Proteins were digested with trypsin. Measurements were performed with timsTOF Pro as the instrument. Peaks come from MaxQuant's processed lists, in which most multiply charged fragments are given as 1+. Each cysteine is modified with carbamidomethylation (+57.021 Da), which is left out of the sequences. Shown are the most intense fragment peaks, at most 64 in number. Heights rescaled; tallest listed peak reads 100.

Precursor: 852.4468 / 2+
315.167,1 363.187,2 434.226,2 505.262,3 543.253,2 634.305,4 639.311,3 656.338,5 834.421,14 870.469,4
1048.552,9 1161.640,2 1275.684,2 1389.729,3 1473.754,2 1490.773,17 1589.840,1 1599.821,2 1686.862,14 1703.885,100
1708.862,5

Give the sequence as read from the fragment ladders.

Neutral mass 1702.879 Da (precursor m/z 852.4468, 2+).

y-ion series, C-terminus onward, starting at 19.018 (water plus a proton):
y 363.187: +344.169 = an unassigned stretch
y 434.226: +71.039 = A
y 505.262: +71.036 = A
y 634.305: +129.043 = E
y 834.421: +200.116 = tentatively L/I + S, or T + V, order unknown
y 1048.552: +214.131 = tentatively L/I + T, order unknown
y 1161.640: +113.088 = L/I
y 1275.684: +114.044 = N
y 1389.729: +114.045 = N
y 1490.773: +101.044 = T
y 1589.840: +99.067 = V
Gap from the last y ion to MH+: 114.05 = N

b ladder as read from the N-terminus, with a proton (1.007) as the base:
b 315.167: +314.160 = tentatively K + W, order unknown
b 543.253: +228.086 = tentatively M + P, or N + N, order unknown
b 656.338: +113.085 = L/I
b 870.469: +214.131 = tentatively L/I + T, order unknown

So far the sequence reads NVTNNL<gap 214.131><gap 200.116>EAA<gap 344.169>, with masses in place of the unread parts. Any L could be I.

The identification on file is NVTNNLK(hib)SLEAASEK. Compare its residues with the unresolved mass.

The gap of 214.131 is K(hib), calculated 214.132.
The gap of 200.116 is SL, calculated 200.116.
The gap of 344.169 is SEK, calculated 344.170.
Peptide mass: 1702.874 Da (calculated).

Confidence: 90%
Peak annotations: y3 363.19; y4 434.23; y5 505.26; y6 634.31; y8 834.42; y9 1048.55; y10 1161.64; y11 1275.68; y12 1389.73; y13 1490.77; y14 1589.84; b3 315.17; b5 543.25; b6 656.34; b7 870.47; y13-NH3 1473.75; b6-NH3 639.31; precursor 1703.89